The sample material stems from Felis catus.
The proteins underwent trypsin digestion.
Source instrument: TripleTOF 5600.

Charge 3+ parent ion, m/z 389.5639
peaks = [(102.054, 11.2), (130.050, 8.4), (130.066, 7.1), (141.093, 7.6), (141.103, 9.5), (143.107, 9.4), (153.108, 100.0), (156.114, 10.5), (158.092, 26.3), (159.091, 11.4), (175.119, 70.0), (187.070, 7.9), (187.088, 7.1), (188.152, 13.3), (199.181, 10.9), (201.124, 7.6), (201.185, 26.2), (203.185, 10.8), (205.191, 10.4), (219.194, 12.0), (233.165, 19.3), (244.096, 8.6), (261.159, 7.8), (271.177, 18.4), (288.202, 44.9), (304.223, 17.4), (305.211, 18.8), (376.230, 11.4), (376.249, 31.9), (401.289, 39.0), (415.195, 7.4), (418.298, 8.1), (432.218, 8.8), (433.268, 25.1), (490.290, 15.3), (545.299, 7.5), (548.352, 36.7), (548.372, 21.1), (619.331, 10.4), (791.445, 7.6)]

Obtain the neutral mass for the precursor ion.
Multiplying (m/z − 1.00728) by 3 gives a neutral mass of 1165.670 Da.

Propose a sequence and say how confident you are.
[+304.2054]-AGGEFLLR
How sure: 99%

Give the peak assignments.
102.054 → imm(E)
158.092 → y(1)-17
175.119 → y(1)
187.070 → internal GE
233.165 → internal FL-28
261.159 → internal FL
271.177 → y(2)-17
288.202 → y(2)
305.211 → cleaved tag
376.249 → b(1)
401.289 → y(3)
433.268 → b(2)
490.290 → b(3)
548.352 → y(4)
619.331 → b(4)
791.445 → y(7)

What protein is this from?
N-acylglucosamine 2-epimerase (RENBP, A0ABI7VT83), residues 118 to 125.